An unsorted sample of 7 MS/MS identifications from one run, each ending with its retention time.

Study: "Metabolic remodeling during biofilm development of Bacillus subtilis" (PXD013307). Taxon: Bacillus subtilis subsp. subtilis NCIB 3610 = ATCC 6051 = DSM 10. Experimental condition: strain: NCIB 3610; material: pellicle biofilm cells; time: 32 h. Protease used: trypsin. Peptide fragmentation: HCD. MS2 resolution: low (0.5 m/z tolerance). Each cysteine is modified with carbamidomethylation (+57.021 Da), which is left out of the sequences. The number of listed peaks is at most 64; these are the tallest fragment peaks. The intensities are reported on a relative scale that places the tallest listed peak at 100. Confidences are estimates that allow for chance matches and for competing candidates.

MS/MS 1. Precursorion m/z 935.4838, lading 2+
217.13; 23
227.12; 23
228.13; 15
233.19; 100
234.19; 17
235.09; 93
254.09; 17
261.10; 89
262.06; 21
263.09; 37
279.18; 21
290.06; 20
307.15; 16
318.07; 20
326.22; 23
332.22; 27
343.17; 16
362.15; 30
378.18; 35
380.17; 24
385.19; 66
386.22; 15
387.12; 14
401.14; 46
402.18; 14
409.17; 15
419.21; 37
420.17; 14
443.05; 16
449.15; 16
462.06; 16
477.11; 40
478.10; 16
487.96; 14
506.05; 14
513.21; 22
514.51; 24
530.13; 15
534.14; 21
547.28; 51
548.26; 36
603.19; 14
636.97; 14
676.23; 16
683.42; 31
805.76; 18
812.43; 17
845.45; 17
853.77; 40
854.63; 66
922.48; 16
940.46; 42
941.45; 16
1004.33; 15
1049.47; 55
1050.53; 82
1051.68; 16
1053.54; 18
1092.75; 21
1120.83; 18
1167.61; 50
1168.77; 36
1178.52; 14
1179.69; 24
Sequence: FLASICEPYLEPFRK
Assignment confidence: high
Assigned peaks:
y4	547.28
y5	676.23
y8	1049.47
y9	1178.52
b2	261.10
b3	332.22
b4	419.21
b4-H2O	401.14
a2	233.19
b4-H2O isotope	402.18
b4 isotope	420.17
Recorded at 49.0 min

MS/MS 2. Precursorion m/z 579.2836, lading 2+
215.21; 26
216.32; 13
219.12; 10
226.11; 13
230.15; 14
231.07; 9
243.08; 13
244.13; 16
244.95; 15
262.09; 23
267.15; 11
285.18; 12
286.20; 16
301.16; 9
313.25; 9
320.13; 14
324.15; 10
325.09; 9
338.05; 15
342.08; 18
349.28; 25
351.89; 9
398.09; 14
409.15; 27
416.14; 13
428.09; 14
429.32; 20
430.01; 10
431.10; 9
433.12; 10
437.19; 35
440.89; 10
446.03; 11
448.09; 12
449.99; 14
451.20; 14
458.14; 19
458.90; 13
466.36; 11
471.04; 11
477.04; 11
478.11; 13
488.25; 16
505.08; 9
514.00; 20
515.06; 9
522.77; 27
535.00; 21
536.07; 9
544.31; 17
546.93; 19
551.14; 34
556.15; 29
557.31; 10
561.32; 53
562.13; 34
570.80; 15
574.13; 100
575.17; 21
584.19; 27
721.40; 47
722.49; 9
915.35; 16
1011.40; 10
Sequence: IEGHFPGASDK
Assignment confidence: high
Assigned peaks:
y2	262.09
y3	349.28
y5	477.04
y6	574.13
y7	721.40
y9	915.35
y10++	522.77
b2	243.08
b4	437.19
b5	584.19
b10	1011.40
y2-H2O	244.13
a2	215.21
a4	409.15
y6 isotope	575.17
y7 isotope	722.49
Recorded at 21.7 min

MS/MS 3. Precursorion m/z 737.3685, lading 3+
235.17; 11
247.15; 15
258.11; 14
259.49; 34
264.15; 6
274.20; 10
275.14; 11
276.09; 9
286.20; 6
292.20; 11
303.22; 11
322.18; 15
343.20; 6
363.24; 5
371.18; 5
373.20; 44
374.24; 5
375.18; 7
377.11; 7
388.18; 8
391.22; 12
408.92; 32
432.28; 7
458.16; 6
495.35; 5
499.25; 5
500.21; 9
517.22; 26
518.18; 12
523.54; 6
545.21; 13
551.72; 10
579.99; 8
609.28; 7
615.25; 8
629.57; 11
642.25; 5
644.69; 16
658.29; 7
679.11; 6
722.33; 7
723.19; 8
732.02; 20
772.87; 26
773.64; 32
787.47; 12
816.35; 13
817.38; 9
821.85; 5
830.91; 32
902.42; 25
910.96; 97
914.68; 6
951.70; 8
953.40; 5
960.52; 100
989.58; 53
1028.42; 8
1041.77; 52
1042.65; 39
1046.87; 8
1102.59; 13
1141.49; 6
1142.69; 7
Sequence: KYVCDTSVVLNDALDEGRR
Assignment confidence: high
Assigned peaks:
y3	388.18
y4	517.22
y4++	259.49
y7	816.35
y7++	408.92
y9++	523.54
y10++	579.99
y11++	629.57
y12++	679.11
y13++	722.33
y14++	772.87
y15++	830.91
y18++	1041.77
b2	292.20
b3	391.22
b8	953.40
y3-NH3	371.18
y4-H2O	499.25
y4-NH3	500.21
y5-NH3	615.25
y9-NH3	1028.42
y10-NH3	1141.49
b2-H2O	274.20
b2-NH3	275.14
a2	264.15
a3	363.24
b3-H2O or y6++	373.20
y4 isotope	518.18
y7 isotope	817.38
Recorded at 36.9 min

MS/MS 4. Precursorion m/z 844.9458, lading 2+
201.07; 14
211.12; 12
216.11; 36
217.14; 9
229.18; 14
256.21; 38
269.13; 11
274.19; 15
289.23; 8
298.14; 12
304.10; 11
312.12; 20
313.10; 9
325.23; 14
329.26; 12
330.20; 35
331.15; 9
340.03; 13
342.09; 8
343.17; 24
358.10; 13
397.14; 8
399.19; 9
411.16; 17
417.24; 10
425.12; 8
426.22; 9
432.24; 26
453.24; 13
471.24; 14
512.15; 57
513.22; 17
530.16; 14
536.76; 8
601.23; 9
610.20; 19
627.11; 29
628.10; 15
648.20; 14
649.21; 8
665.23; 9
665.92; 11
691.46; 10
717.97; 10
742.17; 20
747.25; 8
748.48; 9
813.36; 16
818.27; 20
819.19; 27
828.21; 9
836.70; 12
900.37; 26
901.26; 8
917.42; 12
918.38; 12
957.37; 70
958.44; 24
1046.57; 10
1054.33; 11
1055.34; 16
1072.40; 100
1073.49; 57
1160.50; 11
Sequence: LDTISNQVAVTDERK
Assignment confidence: high
Assigned peaks:
y3	432.24
y5	648.20
y6	747.25
y7	818.27
y8	917.42
b2	229.18
b3	330.20
b5	530.16
b2-H2O	211.12
b3-H2O	312.12
b4-H2O	425.12
b5-H2O	512.15
b6-NH3	627.11
a2	201.07
b5-H2O isotope	513.22
b6-NH3 isotope	628.10
Recorded at 27.5 min

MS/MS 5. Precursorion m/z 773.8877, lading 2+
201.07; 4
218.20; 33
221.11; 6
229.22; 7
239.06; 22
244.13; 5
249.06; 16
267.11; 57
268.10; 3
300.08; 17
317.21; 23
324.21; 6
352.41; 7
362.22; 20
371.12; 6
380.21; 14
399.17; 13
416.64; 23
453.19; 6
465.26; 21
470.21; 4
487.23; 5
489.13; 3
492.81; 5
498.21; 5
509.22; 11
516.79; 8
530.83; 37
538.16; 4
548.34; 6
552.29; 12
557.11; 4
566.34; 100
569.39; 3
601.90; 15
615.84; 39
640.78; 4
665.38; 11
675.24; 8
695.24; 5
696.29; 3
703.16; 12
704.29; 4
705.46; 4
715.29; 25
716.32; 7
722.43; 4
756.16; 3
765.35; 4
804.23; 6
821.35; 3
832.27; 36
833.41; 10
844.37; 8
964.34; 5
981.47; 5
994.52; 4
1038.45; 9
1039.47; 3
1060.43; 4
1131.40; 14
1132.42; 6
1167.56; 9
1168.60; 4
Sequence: HEIEGHEPMAVVAK
Assignment confidence: high
Assigned peaks:
y2	218.20
y3	317.21
y5	487.23
y7	715.29
y8	844.37
y9	981.47
y10	1038.45
y11	1167.56
y12++	640.78
y13++	705.46
b2	267.11
b3	380.21
b4	509.22
b5	566.34
b6	703.16
b7	832.27
b8++	465.26
b9	1060.43
b9++	530.83
b10	1131.40
b11++	615.84
b12++	665.38
y2-NH3	201.07
y3-NH3	300.08
y4-NH3	399.17
y5-NH3	470.21
b2-H2O	249.06
b3-H2O	362.22
b5-H2O	548.34
a2	239.06
a5	538.16
a6	675.24
b6 isotope	704.29
y7 isotope	716.32
b7 isotope	833.41
y10 isotope	1039.47
b10 isotope	1132.42
y11 isotope	1168.60
Recorded at 23.9 min

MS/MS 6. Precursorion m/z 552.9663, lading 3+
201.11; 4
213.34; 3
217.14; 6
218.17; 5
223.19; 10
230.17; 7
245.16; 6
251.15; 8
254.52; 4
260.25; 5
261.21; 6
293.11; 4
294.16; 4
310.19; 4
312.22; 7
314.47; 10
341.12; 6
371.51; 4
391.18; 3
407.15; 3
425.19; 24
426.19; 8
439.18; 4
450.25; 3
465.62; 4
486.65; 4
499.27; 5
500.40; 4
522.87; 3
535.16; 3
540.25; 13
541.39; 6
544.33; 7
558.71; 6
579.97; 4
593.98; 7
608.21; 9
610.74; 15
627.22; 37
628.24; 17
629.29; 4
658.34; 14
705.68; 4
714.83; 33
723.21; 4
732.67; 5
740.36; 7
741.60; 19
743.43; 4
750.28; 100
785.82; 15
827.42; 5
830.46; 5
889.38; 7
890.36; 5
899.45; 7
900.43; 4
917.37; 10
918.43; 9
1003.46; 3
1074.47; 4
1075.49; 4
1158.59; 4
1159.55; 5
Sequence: SAALRPFSSLSDLHR
Assignment confidence: high
Assigned peaks:
y2	312.22
y3	425.19
y4	540.25
y5	627.22
y5++	314.47
y6	740.36
y7	827.42
y10	1158.59
y10++	579.97
y11++	658.34
y12++	714.83
y13++	750.28
y14++	785.82
b3	230.17
b5	499.27
b7	743.43
b8	830.46
b9	917.37
b9-H2O	899.45
b12-H2O++ or b12-NH3++	608.21
y3 isotope	426.19
y4 isotope	541.39
y5 isotope	628.24
Recorded at 37.1 min

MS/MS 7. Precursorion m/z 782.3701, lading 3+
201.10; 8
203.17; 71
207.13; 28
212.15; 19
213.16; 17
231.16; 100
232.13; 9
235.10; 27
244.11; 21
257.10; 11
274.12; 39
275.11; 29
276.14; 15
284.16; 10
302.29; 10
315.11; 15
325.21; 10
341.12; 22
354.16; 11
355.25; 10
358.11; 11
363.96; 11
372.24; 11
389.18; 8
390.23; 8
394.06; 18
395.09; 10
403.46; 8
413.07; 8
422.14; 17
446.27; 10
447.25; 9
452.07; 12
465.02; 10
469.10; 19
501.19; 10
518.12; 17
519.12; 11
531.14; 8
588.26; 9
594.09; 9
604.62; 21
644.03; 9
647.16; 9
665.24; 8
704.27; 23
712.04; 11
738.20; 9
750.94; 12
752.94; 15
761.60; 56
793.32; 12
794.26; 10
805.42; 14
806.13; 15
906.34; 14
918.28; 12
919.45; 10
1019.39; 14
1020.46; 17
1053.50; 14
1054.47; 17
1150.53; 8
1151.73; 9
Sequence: TEYAETEPNEQFIQQDFKK
Assignment confidence: high
Assigned peaks:
y3	422.14
y5	665.24
y6	793.32
y7	906.34
y8	1053.50
y12++	761.60
b2	231.16
b3	394.06
b4	465.02
b5	594.09
b9++	518.12
y2-H2O	257.10
b7-H2O	806.13
a2	203.17
Recorded at 35.6 min